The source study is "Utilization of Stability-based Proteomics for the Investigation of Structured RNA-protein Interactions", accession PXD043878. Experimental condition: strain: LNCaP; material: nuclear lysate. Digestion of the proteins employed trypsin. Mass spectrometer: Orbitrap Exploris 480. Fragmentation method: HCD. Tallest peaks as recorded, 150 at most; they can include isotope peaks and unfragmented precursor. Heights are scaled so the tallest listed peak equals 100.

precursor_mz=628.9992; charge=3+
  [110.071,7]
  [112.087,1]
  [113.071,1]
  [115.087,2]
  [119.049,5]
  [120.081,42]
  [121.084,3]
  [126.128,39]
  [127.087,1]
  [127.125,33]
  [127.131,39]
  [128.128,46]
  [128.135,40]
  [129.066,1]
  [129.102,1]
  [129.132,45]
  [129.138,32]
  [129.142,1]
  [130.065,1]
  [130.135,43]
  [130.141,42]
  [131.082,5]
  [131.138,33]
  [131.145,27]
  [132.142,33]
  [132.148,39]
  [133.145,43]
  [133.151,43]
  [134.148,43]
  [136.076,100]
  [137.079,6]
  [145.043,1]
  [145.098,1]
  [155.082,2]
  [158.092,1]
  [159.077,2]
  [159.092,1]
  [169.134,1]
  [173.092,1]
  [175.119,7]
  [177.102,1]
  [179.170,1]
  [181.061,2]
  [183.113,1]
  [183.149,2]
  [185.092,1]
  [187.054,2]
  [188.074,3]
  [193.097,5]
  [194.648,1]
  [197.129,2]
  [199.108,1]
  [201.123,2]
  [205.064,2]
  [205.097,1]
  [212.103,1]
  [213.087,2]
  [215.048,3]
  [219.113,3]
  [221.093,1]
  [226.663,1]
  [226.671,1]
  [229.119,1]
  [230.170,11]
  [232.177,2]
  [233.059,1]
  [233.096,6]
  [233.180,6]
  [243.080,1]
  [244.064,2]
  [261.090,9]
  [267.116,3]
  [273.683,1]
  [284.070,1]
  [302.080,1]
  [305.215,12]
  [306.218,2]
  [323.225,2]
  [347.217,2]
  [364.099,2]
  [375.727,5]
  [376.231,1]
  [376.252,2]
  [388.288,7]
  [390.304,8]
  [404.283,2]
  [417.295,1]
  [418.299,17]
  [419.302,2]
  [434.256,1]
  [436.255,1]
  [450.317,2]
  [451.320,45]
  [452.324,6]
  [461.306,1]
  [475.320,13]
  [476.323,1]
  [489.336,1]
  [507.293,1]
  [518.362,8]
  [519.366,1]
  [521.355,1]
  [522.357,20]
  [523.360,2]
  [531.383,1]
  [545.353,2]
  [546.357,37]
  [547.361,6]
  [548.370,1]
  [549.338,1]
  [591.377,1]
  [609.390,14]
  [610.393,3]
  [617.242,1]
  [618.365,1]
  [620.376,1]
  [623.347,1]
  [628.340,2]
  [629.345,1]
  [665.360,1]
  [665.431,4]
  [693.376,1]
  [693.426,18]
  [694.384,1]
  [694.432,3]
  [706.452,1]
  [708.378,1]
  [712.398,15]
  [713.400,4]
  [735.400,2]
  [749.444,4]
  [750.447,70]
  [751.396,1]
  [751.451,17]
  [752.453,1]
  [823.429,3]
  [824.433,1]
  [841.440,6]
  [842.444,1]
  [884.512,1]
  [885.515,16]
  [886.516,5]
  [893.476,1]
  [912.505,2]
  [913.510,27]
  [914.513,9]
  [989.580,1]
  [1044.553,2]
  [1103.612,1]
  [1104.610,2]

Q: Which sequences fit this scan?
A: (+304.21)-IGAFGYMECSAK(+304.21) [99%]

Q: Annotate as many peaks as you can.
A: y1 +K(+304.21) 451.320 | y2 +A 522.357 | y3 +S 609.390 | y4 +C 712.398 | y5 +E 841.440 | b1 +(+304.21)-I 418.299 | b2 +G 475.320 | b3 +A 546.357 | b4 +F 693.426 | b5 +G 750.447 | b6 +Y 913.510 | b7 +M 1044.553 | y3-H2O 591.377 | y4-H2O 694.384 | y5-H2O 823.429 | a1 390.304 | a3 518.362 | a4 665.431 | a6 885.515 | int. GA 129.066 | int. SA-CO 131.082 | int. SA 159.077 | int. FG-CO 177.102 | int. GY-CO 193.097 | int. EC-CO 205.064 | int. FG 205.097 | int. EC-H2O 215.048 | int. AF 219.113 | int. GY 221.093 | int. EC 233.059 | int. ME-CO 233.096 | int. ME-H2O 243.080 | int. ME 261.090 | int. MEC 364.099 | F immonium 120.081 | Y immonium 136.076 | intact tag 305.215 | tag reporter 126.128 | tag reporter 127.125 | tag reporter 127.131 | tag reporter 128.128 | tag reporter 128.135 | tag reporter 129.132 | tag reporter 129.138 | tag reporter 129.142 | tag reporter 130.135 | tag reporter 130.141 | tag reporter 131.138 | tag reporter 131.145 | tag reporter 132.142 | tag reporter 132.148 | tag reporter 133.145 | tag reporter 133.151 | tag reporter 134.148 | F immonium isotope 121.084 | Y immonium isotope 137.079 | intact tag isotope 306.218 | b1 isotope 419.302 | y1 isotope 452.324 | b2 isotope 476.323 | a3 isotope 519.366 | y2 isotope 523.360 | b3 isotope 547.361 | y3 isotope 610.393 | b4 isotope 694.432 | y4 isotope 713.400 | b5 isotope 751.451 | b5 2nd isotope 752.453 | y5-H2O isotope 824.433 | y5 isotope 842.444 | a6 isotope 886.516 | b6 isotope 914.513

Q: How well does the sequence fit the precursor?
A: The calculated m/z comes out at 628.9996, for an error of -0.7 ppm.

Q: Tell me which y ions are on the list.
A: y1, y2, y3, y4 and y5.

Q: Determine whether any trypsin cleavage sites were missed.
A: Zero.

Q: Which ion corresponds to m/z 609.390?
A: The peak at m/z 609.390 comes from y3, that is, the last 3 residues (SAK), charge 1+.